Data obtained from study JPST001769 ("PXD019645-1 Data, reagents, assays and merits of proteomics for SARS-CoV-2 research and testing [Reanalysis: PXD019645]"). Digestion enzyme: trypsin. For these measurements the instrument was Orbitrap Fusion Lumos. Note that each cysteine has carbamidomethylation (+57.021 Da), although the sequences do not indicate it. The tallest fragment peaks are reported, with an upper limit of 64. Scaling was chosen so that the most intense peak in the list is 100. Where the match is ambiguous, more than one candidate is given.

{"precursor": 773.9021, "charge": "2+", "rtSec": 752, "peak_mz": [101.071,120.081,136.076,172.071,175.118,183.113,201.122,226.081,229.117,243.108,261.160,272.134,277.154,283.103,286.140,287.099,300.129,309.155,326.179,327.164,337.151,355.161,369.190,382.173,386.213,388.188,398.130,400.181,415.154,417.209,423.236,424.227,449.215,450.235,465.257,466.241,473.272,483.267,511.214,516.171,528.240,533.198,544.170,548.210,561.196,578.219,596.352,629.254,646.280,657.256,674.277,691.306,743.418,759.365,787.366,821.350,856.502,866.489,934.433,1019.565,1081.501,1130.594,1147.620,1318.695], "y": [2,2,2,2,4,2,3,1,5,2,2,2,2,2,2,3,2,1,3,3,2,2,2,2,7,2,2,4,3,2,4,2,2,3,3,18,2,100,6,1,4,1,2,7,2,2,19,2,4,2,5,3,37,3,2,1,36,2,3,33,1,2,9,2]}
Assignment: LDGNQYLFLPPNR - 99%
Mods: none; Calculated mass: 1545.7940 Da; Error: -2.8 ppm; Share of listed intensity explained: 84%; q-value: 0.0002; Order not fixed by the main ion series: L1-D2, P11-N12
Annotation: {"y1": 175.12, "y3": 386.21, "y4": 483.27, "y5": 596.35, "y6": 743.42, "y7": 856.50, "y8": 1019.57, "y9": 1147.62, "y11": 1318.70, "b2": 229.12, "b3": 286.14, "b4": 400.18, "b5": 528.24, "b6": 691.31, "y2-NH3": 272.13, "y3-NH3": 369.19, "y4-H2O": 465.26, "y4-NH3": 466.24, "y9-NH3": 1130.59, "b4-H2O": 382.17, "b5-NH3": 511.21, "b6-NH3": 674.28, "b7-NH3": 787.37, "b8-NH3": 934.43, "a2": 201.12, "internal GN": 172.07, "internal NQ": 243.11, "internal LF": 261.16, "internal YL": 277.15, "internal DGN": 287.10, "internal GNQ": 300.13, "internal PPN": 309.16, "internal DGNQ": 415.15, "imm(Q)": 101.07, "imm(F)": 120.08, "imm(Y)": 136.08}